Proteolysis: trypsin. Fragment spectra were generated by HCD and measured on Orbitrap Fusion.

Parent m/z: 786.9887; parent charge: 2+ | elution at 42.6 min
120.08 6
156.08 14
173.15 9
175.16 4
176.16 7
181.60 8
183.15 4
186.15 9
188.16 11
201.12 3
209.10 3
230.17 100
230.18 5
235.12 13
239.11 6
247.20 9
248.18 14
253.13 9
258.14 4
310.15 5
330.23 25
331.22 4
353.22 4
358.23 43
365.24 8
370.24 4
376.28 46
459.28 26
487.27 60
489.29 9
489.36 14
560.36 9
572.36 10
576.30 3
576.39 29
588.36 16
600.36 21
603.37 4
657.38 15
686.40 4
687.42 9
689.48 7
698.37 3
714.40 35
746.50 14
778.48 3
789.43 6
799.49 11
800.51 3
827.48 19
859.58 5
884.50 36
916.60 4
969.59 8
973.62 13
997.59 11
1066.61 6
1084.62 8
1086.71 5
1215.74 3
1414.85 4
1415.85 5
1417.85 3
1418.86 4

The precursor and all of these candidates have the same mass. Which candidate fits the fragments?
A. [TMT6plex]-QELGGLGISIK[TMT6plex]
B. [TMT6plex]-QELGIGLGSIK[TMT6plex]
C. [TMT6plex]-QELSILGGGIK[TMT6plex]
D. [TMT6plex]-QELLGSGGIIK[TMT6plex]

A, that is, [TMT6plex]-QELGGLGISIK[TMT6plex].

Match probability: 0.99
Ion assignments: internal IS 201.12 | tag ion 230.17 | internal GIS 258.14 | a1+ 330.23 | b1+ 358.23 | y5-NH3++ 365.24 | y1+ 376.28 | a2+ 459.28 | b2+ 487.27 | y2+ 489.36 | a3+ 572.36 | y3+ 576.39 | b3+ 600.36 | b4+ 657.38 | a5+ 686.40 | y4+ 689.48 | b5+ 714.40 | y5+ 746.50 | precursor-NH3++ 778.48 | a6+ 799.49 | b6+ 827.48 | y6+ 859.58 | b7+ 884.50 | y7+ 916.60 | a8+ 969.59 | y8+ 973.62 | b8+ 997.59 | b9-H2O+ 1066.61 | b9+ 1084.62 | y9+ 1086.71 | y10+ 1215.74